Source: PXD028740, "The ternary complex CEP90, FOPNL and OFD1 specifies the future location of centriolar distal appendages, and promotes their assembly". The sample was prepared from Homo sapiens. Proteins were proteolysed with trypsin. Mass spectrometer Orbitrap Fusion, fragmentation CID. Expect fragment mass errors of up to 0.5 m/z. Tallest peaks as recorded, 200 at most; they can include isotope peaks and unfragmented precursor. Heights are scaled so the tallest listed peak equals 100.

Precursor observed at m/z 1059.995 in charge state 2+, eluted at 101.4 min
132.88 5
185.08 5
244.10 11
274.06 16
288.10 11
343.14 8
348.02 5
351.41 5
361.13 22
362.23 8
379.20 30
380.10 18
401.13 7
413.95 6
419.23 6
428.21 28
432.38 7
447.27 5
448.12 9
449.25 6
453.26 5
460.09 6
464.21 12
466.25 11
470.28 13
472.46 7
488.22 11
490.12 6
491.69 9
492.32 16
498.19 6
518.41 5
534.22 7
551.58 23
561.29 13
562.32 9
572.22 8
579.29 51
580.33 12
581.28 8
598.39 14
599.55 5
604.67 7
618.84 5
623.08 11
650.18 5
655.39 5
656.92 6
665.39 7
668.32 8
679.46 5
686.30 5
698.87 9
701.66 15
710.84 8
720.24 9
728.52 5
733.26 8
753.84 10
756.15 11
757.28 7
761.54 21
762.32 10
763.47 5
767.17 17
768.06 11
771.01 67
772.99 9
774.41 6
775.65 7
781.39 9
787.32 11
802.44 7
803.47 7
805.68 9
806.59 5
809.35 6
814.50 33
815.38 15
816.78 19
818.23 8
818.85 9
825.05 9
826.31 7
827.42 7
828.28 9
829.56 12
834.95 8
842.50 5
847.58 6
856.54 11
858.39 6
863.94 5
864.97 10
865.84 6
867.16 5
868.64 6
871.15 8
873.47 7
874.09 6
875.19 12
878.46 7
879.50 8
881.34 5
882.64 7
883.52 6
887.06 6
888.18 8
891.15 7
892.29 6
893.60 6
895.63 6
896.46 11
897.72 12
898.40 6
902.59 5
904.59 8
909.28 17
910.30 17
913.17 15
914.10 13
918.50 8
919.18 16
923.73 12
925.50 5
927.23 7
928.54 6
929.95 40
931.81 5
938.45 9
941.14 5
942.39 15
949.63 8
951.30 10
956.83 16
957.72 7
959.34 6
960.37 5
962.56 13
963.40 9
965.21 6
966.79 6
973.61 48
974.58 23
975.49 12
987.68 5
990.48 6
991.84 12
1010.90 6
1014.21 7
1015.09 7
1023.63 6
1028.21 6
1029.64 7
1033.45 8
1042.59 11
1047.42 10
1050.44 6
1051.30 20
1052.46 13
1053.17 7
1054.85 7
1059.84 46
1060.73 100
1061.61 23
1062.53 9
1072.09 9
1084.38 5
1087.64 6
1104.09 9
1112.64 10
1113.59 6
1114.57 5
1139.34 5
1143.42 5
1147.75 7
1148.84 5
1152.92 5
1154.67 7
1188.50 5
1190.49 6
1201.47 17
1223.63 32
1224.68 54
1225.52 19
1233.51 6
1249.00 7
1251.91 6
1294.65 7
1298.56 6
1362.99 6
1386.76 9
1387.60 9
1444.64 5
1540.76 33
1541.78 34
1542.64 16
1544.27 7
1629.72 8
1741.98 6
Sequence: FAC(cam)LSPGYYSPDYGLPSPK, 0.99
Mods: carbamidomethylation on C3
Calculated monoisotopic mass: 2117.9768 Da
Share of listed intensity explained: 26%
Bonds covered: 10 of 18
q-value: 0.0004
Protein's organism: Homo sapiens
Ions assigned: y2 244.10; a3 351.41; b3-18 361.13; b3-18+i 362.23; b3 379.20; y4 428.21; a4 464.21; b4 492.32; b5-18 561.29; b5 579.29; b5+i 580.33; y6 598.39; y6+i 599.55; b7 733.26; y7 761.54; y14^2 771.01; y15^2 814.50; b8-18 878.46; b8 896.46; y9 973.61; y9+i 974.58; prec-18^2 1051.30; y11 1223.63; y12 1386.76; y12+i 1387.60; y14 1540.76; y14+i 1541.78